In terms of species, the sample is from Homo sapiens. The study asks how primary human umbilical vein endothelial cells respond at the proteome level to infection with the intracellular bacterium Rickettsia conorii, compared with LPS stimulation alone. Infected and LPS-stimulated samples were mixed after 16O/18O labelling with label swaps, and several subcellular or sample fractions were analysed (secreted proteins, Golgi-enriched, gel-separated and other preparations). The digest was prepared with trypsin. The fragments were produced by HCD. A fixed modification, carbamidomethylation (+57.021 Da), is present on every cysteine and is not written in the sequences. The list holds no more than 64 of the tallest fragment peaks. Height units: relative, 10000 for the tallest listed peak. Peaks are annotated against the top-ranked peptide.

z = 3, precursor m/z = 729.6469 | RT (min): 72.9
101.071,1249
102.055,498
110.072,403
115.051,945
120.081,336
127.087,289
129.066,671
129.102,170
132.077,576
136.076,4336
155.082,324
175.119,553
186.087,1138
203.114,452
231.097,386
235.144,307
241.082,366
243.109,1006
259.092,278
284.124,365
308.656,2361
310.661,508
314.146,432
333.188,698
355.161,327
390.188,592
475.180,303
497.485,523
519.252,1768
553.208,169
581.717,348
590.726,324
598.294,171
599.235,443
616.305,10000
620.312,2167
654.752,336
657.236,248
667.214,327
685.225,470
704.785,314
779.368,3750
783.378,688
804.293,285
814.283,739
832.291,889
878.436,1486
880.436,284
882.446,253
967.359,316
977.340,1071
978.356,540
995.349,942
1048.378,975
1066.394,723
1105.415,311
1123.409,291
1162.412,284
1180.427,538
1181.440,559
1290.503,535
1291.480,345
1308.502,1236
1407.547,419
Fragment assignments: imm Q 101.071 | a1 102.055 | imm H 110.072 | GG internal 115.051 | imm F 120.081 | PG-CO internal 127.087 | AG internal 129.066 | imm Y 136.076 | PG internal 155.082 | y1 175.119 | GQ internal 186.087 | a2 231.097 | b2-H2O 241.082 | GGQ internal 243.109 | b2 259.092 | PGE internal 284.124 | y6++ 308.656 | AGGQ internal 314.146 | y3 333.188 | PGEA internal 355.161 | y7++ 390.188 | y5 519.252 | b9-H2O++ 553.208 | b10-H2O++ 581.717 | b10++ 590.726 | y6-H2O 598.294 | y6 616.305 | b11++ 654.752 | b5-H2O 667.214 | b5 685.225 | y7 779.368 | a6 804.293 | b6-H2O 814.283 | b6 832.291 | y8 878.436 | a7 967.359 | b7-H2O 977.340 | b7 995.349 | b8-H2O 1048.378 | b8 1066.394 | b9-H2O 1105.415 | b9 1123.409 | b10-H2O 1162.412 | b10 1180.427 | b10 13C 1181.440 | b11-NH3 1291.480 | b11 1308.502 | b12 1407.547
Top hit: EEECHFYAGGQVYPGEASR with an M+1 precursor (confidence 90%)
Molecular formula: C94H132N26O33S
Matched intensity: 85%
Protein: Peroxiredoxin-4 (PRDX4, Q13162)
Protein positions: 48-66
Organism: Homo sapiens
Observed mass: 2185.919 Da (M+1 peak)